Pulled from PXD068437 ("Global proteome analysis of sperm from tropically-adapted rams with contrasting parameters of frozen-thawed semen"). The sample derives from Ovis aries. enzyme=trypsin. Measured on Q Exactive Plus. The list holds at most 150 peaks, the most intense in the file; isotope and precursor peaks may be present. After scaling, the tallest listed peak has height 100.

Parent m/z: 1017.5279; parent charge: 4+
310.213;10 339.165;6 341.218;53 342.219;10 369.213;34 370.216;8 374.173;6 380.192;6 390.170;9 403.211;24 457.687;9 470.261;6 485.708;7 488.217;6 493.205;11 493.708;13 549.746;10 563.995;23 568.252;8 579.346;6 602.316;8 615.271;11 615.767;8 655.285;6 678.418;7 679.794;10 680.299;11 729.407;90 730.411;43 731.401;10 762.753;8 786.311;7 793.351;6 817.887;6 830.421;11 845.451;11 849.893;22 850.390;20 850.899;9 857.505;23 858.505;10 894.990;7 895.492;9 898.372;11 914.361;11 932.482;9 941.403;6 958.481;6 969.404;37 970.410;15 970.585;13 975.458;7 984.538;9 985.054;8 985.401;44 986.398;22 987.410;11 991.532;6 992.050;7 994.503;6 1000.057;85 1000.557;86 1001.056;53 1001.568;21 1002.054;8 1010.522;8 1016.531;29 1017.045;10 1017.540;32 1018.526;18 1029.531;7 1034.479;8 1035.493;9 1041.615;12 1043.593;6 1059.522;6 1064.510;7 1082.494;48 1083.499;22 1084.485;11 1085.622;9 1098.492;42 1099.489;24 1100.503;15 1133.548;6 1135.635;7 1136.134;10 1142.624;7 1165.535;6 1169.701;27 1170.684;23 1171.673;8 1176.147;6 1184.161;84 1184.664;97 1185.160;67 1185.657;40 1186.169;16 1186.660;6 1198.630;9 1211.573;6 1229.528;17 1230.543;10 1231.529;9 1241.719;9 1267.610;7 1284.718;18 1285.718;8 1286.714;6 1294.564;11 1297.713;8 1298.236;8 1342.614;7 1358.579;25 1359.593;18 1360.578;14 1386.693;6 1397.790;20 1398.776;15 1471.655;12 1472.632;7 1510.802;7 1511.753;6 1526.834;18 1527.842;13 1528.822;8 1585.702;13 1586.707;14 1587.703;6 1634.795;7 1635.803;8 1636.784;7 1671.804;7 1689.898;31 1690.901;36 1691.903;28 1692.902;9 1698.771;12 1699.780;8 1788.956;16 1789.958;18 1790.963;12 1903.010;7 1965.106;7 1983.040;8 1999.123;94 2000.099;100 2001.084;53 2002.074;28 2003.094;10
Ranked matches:
  HLEGM[Oxidation]SDQAIMELNLPTGIPIVYELDQALKPTKPMR with an M+2 precursor: confident
Elemental formula: C179H294N46O55S3 | Monoisotopic mass: 4064.0785 Da | Backbone bonds with an ion: 23 of 35 | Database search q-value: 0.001 | Source protein: Phosphoglycerate mutase (JEQ12_008136, A0A835ZX50) | Residues: 196-231
Annotation: y3 403.211 | y6 729.407 | y7 857.505 | y8 970.585 | y9 1041.615 | y10 1169.701 | y11 1284.718 | y12 1397.790 | y13 1526.834 | y14 1689.898 | y14++ 845.451 | y15 1788.956 | y15++ 894.990 | y17 1999.123 | y17++ 1000.057 | y20++ 1135.635 | y21++ 1184.161 | y23++ 1297.713 | b3 380.192 | b7 786.311 | b8 914.361 | b8++ 457.687 | b9 985.401 | b9++ 493.205 | b10 1098.492 | b10++ 549.746 | b11 1229.528 | b11++ 615.271 | b12 1358.579 | b12++ 679.794 | b13 1471.655 | b14 1585.702 | b14++ 793.351 | b15 1698.771 | b15++ 849.893 | y17-NH3++ 991.532 | b11-CH4SO 1165.535 | b12-CH4SO 1294.564 | internal PIV 310.213 | internal LNL 341.218 | internal LPTG 369.213 | internal IME 374.173 | internal ELNL 470.261 | internal MELN 488.217 | internal PTGIPI 579.346 | internal PIVYE 602.316 | internal LNL iso1 342.219 | internal LPTG iso1 370.216 | b9++ iso1 493.708 | b11++ iso1 615.767 | b12++ iso1 680.299 | y6 iso1 730.411 | b15++ iso1 850.390 | b15++ iso2 850.899 | y7 iso1 858.505 | y15++ iso1 895.492 | b9 iso1 986.398 | b9 iso2 987.410 | y17++ iso1 1000.557 | y17++ iso2 1001.056 | b10 iso1 1099.489 | y20++ iso1 1136.134 | y21++ iso1 1184.664 | y21++ iso2 1185.160 | y21++ iso3 1185.657 | y11 iso1 1285.718 | y11 iso2 1286.714 | b12 iso1 1359.593 | y13 iso1 1527.842 | b14 iso1 1586.707 | b14 iso2 1587.703 | y14 iso1 1690.901 | y14 iso2 1691.903 | y14 iso3 1692.902 | b15 iso1 1699.780 | y15 iso1 1789.958 | y15 iso2 1790.963